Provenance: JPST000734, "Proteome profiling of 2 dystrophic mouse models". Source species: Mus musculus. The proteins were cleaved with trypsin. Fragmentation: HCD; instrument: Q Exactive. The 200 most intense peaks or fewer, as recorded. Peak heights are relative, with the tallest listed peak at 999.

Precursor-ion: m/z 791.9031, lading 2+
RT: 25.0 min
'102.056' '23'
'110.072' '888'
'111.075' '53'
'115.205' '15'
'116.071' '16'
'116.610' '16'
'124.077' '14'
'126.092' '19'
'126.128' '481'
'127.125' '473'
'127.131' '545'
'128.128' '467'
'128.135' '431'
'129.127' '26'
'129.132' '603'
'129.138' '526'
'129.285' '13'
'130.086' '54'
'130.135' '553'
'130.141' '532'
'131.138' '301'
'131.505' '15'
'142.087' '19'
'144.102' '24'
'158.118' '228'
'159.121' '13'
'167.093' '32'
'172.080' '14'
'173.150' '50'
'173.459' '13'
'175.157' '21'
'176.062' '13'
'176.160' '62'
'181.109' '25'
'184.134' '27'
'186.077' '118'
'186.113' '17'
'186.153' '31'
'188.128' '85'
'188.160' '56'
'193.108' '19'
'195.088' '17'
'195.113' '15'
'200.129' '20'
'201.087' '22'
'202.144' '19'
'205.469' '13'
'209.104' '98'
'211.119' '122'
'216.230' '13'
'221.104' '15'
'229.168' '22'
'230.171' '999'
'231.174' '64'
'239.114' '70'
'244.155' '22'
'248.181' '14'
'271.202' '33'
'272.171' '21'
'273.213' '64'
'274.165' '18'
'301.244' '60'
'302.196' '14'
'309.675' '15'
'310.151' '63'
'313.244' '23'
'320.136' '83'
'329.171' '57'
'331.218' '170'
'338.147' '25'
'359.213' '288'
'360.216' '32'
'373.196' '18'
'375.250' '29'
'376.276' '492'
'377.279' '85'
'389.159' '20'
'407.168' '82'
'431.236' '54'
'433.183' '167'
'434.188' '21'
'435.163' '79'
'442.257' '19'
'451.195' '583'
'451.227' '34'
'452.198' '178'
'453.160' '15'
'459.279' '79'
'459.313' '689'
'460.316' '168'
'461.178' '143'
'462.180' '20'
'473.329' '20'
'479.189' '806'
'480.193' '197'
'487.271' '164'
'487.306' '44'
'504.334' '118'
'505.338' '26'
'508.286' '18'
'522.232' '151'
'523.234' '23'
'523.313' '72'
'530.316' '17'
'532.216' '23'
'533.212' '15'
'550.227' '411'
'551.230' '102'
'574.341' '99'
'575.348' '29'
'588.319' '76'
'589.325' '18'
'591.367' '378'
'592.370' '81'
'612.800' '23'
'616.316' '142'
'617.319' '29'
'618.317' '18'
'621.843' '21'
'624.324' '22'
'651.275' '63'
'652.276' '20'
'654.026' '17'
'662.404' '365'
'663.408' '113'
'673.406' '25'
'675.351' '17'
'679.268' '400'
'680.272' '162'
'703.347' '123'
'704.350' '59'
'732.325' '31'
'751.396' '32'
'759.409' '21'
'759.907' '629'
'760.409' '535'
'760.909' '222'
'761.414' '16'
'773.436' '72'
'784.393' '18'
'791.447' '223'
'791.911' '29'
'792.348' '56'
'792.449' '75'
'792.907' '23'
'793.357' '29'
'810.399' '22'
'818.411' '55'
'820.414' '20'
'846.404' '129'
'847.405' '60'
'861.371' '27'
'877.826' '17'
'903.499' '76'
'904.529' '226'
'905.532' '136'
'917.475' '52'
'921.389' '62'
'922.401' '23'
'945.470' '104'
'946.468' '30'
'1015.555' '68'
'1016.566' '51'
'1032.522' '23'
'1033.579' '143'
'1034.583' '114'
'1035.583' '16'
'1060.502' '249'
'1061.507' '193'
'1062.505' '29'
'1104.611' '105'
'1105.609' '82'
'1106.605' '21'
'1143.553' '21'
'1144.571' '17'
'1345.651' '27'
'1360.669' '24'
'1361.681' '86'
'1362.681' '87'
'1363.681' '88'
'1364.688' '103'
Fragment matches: 376.28 y1, 523.31 y2, 612.80 y8^2, 359.21 b1, 487.27 b2, 616.32 b3, 703.35 b4, 846.40 b5, 945.47 b6, 1060.50 b7, 459.31 y2-CH4SO, 574.34 y3-CH4SO, 673.41 y4-CH4SO, 903.50 y6-CH4SO, 331.22 a1, 459.28 a2, 588.32 a3, 675.35 a4, 818.41 a5, 917.48 a6, 759.91 p-CH4SO^2, 791.91 p^2, 102.06 immonium E, 230.17 cleaved tag, 126.13 reporter ion, 127.13 reporter ion, 127.13 reporter ion, 128.13 reporter ion, 128.14 reporter ion, 129.13 reporter ion, 129.13 reporter ion, 129.14 reporter ion, 130.14 reporter ion, 130.14 reporter ion, 131.14 reporter ion, 231.17 cleaved tag+i, 360.22 b1+i, 377.28 y1+i, 460.32 y2-CH4SO+i, 575.35 y3-CH4SO+i, 589.33 a3+i, 617.32 b3+i, 618.32 b3+2i, 704.35 b4+i, 760.41 p-CH4SO^2+i, 760.91 p-CH4SO^2+2i, 761.41 p-CH4SO^2+3i, 847.41 b5+i, 946.47 b6+i, 1061.51 b7+i, 1062.51 b7+2i
Candidate: (tmt)-EQESE(me)VDM(ox)K(tmt) - 90%
Modified residues: a TMT 6/10/11-plex tag on the N-terminus, methylation on E5, oxidation on M8 and a TMT 6/10/11-plex tag on K9; Calculated monoisotopic mass: 1581.7962 Da; Precursor mass error: -2.9 ppm; Intensity explained: 53%; Bonds covered: 8 of 8; Protein: NADH dehydrogenase [ubiquinone] iron-sulfur protein 8, mitochondrial (Ndufs8, Q8K3J1); Residues: 43-51; Taxon: Mus musculus; Measured neutral mass: 1581.792 Da; Order taken from the database: none